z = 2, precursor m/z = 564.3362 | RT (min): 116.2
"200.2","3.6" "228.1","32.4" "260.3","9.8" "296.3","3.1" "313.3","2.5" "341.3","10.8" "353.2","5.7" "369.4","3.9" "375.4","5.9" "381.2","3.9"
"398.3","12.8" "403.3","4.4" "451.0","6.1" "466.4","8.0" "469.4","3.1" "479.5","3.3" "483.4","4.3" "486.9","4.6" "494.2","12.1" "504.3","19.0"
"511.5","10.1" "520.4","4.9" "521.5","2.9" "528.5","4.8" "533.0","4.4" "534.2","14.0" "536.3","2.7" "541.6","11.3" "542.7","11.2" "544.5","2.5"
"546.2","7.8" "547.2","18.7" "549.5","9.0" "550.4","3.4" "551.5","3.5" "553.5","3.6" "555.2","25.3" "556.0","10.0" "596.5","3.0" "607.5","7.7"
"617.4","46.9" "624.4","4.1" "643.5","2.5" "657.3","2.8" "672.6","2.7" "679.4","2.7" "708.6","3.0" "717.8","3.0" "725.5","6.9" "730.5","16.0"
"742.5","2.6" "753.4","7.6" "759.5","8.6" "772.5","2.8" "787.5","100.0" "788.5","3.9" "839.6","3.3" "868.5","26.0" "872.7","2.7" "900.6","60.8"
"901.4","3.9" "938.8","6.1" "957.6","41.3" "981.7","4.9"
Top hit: [+57.0215]-LGLGLIEDIK
ID confidence: 75%
Observed mass: 1126.658 Da
Marked peaks: y7+ = 787.5 | y8+ = 900.6 | y5+ = 617.4 | y9+ = 957.6 | b2+ = 228.1 | b8+ = 868.5 | precursor-H2O++ = 555.2 | y4+ = 504.3 | y6+ = 730.5 | b4+ = 398.3 | b3+ = 341.3 | b5+ = 511.5 | y2+ = 260.3 | a7+ = 725.5 | y3+ = 375.4 | b9+ = 981.7 | a5+ = 483.4 | b6+ = 624.4 | y7+ iso1 = 788.5 | a2+ = 200.2 | a3+ = 313.3

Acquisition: Sample: Bacillus subtilis subsp. subtilis str. 168. Experimental condition: strain: 168 trp+; material: cells; extract: Lys-C digest; method: LTQ Orbitrap Elite, CID. Fragmentation = CID. Expect fragment mass errors of up to 0.5 m/z.